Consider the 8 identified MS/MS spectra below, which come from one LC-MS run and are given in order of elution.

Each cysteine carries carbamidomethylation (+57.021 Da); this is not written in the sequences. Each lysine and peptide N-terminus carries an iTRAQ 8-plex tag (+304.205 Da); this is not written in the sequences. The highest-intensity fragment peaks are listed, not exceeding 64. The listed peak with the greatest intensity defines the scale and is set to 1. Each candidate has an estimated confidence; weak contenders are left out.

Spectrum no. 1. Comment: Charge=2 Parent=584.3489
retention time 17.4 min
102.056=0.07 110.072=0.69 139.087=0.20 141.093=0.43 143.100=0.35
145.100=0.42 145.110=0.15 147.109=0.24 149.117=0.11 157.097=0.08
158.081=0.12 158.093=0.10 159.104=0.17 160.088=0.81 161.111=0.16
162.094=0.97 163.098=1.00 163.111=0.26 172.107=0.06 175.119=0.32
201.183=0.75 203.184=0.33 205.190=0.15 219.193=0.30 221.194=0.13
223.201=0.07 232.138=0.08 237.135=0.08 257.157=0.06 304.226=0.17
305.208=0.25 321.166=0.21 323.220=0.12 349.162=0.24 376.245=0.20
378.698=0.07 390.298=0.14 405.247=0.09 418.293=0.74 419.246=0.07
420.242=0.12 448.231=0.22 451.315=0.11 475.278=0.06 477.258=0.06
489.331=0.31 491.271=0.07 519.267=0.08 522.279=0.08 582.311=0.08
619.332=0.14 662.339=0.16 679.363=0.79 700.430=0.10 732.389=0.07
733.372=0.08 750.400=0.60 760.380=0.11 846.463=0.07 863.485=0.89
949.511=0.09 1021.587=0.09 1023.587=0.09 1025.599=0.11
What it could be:
1. LAPGGHVGR: 0.99
Share of listed intensity explained: 30%
Fragment annotation:
ion	m/z
immonium H	110.072
y1-NH3	158.093
y1	175.119
y2	232.138
internal PGGH	349.162
a1	390.298
b1	418.293
b6++	419.246
internal PGGHV	448.231
b2	489.331
y6	582.311
y7-NH3	662.339
y7	679.363
b5	700.430
y8-NH3	733.372
y8	750.400

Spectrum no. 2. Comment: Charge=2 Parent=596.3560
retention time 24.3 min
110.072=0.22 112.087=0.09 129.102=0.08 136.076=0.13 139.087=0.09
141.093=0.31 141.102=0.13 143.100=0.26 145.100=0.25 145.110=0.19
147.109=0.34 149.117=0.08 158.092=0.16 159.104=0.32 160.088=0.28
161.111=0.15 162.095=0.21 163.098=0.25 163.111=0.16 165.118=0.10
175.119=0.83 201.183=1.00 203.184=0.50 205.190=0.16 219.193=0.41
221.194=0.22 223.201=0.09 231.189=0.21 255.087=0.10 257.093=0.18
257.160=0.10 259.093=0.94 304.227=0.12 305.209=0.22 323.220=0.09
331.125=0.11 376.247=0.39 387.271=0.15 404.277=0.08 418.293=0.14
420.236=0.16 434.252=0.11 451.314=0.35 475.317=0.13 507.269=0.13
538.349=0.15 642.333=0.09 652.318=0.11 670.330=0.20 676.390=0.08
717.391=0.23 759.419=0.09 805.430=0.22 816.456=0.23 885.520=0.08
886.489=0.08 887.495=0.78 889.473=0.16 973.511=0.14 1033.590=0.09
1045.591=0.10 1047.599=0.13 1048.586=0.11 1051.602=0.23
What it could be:
1. AVSNEIVR: 0.90
Share of listed intensity explained: 18%
Fragment annotation:
ion	m/z
immonium R-NH3	112.087
y1-NH3	158.092
y1	175.119
y2-NH3	257.160
b1	376.247
y3	387.271
b2	475.317
b4	676.390
y6	717.391
b5	805.430
y7	816.456

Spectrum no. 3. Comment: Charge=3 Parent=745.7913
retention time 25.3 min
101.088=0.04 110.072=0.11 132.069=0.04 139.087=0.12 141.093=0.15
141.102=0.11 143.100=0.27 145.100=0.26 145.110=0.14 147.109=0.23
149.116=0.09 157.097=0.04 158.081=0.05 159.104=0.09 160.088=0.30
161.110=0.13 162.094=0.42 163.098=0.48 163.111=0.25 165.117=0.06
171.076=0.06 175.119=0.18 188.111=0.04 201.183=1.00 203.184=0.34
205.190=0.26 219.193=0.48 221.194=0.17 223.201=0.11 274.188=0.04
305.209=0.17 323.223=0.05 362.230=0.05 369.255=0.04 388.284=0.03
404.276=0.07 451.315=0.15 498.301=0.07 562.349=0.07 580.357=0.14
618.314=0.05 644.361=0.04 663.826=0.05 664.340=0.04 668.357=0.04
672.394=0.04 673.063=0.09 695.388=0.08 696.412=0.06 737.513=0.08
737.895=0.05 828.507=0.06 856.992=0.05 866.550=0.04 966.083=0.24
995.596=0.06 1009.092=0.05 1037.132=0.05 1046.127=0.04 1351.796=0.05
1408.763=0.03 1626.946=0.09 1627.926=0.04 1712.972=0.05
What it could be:
1. KEEIKDEK: 0.90
Share of listed intensity explained: 12%
Fragment annotation:
ion	m/z
whole tag	305.209
b1++	369.255
y1	451.315
b3++	498.301
y2-H2O	562.349
y2	580.357
y3	695.388
b1	737.513
b6++	828.507
b2	866.550
b3	995.596
y6-H2O	1351.796

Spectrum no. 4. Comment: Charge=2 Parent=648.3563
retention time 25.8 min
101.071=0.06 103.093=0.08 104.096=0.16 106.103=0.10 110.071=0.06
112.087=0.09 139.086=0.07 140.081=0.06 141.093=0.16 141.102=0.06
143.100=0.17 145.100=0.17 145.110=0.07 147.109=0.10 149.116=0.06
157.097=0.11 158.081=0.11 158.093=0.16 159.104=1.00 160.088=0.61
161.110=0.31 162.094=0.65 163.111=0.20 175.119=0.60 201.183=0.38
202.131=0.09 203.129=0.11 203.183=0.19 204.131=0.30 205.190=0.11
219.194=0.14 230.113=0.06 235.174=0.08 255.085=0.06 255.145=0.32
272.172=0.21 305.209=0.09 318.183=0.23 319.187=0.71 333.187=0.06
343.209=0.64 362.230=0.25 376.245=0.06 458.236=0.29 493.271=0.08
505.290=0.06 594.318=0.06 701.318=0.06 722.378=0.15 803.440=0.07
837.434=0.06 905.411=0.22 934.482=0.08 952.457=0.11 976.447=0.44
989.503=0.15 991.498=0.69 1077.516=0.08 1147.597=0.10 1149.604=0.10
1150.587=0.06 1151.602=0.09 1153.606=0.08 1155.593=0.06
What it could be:
1. GMTQLQGTR: 0.90
Share of listed intensity explained: 14%
Fragment annotation:
ion	m/z
immonium Q	101.071
immonium R-NH3	112.087
y1-NH3	158.093
y1	175.119
whole tag	305.209
y3	333.187
b1	362.230
b2	493.271
b3	594.318
b4	722.378
y7	803.440
y8	934.482

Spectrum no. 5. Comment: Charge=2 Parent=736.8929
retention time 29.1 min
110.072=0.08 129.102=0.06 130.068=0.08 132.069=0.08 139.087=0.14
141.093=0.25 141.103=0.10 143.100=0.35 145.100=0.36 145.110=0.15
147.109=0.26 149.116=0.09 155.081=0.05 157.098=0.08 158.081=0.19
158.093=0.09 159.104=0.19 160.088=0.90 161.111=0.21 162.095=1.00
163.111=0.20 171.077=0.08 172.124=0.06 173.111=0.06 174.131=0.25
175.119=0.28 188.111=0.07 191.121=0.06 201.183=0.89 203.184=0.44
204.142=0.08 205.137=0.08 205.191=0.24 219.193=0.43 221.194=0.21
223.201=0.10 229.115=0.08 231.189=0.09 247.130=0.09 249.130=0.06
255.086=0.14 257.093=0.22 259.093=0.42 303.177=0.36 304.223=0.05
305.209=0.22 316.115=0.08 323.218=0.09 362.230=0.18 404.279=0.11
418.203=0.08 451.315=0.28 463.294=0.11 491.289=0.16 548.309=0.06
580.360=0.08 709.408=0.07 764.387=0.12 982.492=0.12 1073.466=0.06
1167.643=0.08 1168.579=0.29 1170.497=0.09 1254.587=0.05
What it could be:
1. WGTDEEK: 0.90
Share of listed intensity explained: 10%
Fragment annotation:
ion	m/z
whole tag	305.209
y1	451.315
a1	463.294
b1	491.289
b2	548.309
y2	580.360
b4	764.387
y6	982.492

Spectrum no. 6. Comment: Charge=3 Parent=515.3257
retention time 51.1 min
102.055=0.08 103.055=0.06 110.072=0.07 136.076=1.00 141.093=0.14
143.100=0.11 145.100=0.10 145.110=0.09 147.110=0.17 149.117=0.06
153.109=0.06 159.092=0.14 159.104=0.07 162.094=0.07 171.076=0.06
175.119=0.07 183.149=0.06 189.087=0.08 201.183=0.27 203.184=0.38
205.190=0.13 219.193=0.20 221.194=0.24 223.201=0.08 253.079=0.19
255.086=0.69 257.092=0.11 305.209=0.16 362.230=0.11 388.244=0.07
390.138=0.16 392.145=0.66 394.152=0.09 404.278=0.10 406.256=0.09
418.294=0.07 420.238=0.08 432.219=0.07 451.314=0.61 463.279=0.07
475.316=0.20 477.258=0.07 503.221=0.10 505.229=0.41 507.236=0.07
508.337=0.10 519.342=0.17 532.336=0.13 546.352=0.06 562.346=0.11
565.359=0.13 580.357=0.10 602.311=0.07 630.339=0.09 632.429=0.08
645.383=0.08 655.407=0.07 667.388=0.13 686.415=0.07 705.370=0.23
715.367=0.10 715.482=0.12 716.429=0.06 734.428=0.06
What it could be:
1. TLITFVNK: 0.90
Share of listed intensity explained: 12%
Fragment annotation:
ion	m/z
whole tag	305.209
b1	406.256
y1	451.314
b2	519.342
y2	565.359
b3	632.429

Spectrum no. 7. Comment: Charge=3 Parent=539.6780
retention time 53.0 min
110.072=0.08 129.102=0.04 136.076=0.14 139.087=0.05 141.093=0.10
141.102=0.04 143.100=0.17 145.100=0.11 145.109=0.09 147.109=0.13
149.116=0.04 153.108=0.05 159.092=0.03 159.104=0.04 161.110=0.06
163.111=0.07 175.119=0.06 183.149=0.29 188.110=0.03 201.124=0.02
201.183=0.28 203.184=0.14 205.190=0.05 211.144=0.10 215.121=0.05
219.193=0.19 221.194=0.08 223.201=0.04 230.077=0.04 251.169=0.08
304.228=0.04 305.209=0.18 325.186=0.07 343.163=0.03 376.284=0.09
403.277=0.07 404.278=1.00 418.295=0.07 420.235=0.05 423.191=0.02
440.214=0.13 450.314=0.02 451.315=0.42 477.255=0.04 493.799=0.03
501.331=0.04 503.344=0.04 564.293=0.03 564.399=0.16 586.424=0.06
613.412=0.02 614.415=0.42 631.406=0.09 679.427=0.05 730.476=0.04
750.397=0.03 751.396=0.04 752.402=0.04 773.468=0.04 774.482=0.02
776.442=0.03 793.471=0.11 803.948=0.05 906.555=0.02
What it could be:
1. VPLPINDLK: 0.99
Share of listed intensity explained: 45%
Fragment annotation:
ion	m/z
whole tag	305.209
internal PIN	325.186
a1	376.284
b1	404.278
internal PIND	440.214
y1	451.315
y6-NH3++	493.799
b2	501.331
y2	564.399
a3	586.424
b3	614.415
y3	679.427
y4-NH3	776.442
y4	793.471
y5	906.555

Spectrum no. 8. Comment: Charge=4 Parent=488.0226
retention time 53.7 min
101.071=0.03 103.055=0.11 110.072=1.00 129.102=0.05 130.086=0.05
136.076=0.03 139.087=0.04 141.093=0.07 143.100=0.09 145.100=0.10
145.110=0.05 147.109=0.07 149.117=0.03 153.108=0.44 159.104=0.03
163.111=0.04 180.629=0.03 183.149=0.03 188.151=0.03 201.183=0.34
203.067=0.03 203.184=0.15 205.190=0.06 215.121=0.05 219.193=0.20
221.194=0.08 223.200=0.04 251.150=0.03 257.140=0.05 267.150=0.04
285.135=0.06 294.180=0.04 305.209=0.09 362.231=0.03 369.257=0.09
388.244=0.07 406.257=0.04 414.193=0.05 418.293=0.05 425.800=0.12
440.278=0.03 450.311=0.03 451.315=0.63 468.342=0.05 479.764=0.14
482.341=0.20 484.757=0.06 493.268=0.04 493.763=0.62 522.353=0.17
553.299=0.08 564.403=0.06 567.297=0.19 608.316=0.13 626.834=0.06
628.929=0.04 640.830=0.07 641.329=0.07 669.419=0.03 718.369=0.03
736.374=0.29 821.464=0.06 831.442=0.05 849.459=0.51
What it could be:
1. TSDQIHFFFAK: 0.99
Share of listed intensity explained: 55%
Fragment annotation:
ion	m/z
immonium Q	101.071
immonium H	110.072
internal SD	203.067
internal IH	251.150
internal HF-CO	257.140
internal HF	285.135
whole tag	305.209
b1	406.257
y1	451.315
b6-H2O++	484.757
b6++	493.763
y2	522.353
b7++	567.297
b3	608.316
b8++	640.830
b8++ M+1	641.329
y3	669.419
b4-H2O	718.369
b4	736.374
a5	821.464
b5-H2O	831.442
b5	849.459

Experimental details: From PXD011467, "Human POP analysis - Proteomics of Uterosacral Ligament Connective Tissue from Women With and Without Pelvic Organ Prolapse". Species sampled: Homo sapiens. Tissue ground in liquid nitrogen, extracted in SDS/DTT/Tris buffer at 95 °C with sonication, tryptic digestion, iTRAQ labelling, LC-MS/MS on a Q Exactive. Experimental condition: material: uterosacral ligament connective tissue. The digesting enzyme was trypsin. Instrument for these spectra: Q Exactive.